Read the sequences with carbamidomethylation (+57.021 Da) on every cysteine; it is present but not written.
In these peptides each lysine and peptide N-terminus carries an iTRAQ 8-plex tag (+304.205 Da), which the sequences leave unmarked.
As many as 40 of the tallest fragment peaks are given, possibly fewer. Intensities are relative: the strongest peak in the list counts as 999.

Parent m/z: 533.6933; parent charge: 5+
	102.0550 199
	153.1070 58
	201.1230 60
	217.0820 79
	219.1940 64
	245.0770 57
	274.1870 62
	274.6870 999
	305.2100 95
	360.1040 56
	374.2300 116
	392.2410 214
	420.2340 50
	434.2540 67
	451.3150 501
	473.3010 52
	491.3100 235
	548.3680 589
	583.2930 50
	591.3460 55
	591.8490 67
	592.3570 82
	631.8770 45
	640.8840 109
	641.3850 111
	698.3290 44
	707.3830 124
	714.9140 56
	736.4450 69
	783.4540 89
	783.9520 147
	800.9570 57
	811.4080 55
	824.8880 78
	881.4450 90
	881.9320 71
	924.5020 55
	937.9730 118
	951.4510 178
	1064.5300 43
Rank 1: SVTDEDLTAM[Oxidation]AGHILLQ[Deamidated]PK
Conf.: 0.90
Competing matches: SVTDEDLTAM[Oxidation]AGHILLQPK isolated at M+1 - 0.05
Either deamidation, or the instrument picked a heavier isotope.
Modifications: oxidation on M10 and deamidation on Q17 | Calculated mass: 2663.4301 Da | Mass error: -0.0 ppm | Backbone bonds with an ion: 12 of 18 | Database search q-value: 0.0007 | From protein: Photosystem II extrinsic protein V (psbV, A0T0C6) | Protein positions: 132-150 | Species: Phaeodactylum tricornutum | Precursor neutral mass: 2663.430 Da
Annotated peaks (first sequence): 451.32 y1+ | 548.37 y2+ | 274.69 y2++ | 641.39 y9++ | 714.91 y10++ | 800.96 y12++ | 392.24 b1+ | 491.31 b2+ | 592.36 b3+ | 707.38 b4+ | 951.45 b6+ | 1064.53 b7+ | 824.89 b13++ | 937.97 b15++ | 473.30 b2-H2O+ | 201.12 int VT | 217.08 int TD | 245.08 int DE | 360.10 int DED | 102.06 imm E | 305.21 tag ion

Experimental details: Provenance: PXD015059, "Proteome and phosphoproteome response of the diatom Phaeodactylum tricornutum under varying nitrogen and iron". The sample is from Phaeodactylum tricornutum. Peptides were generated by digestion with trypsin. Instrument for these spectra: LTQ Orbitrap Velos.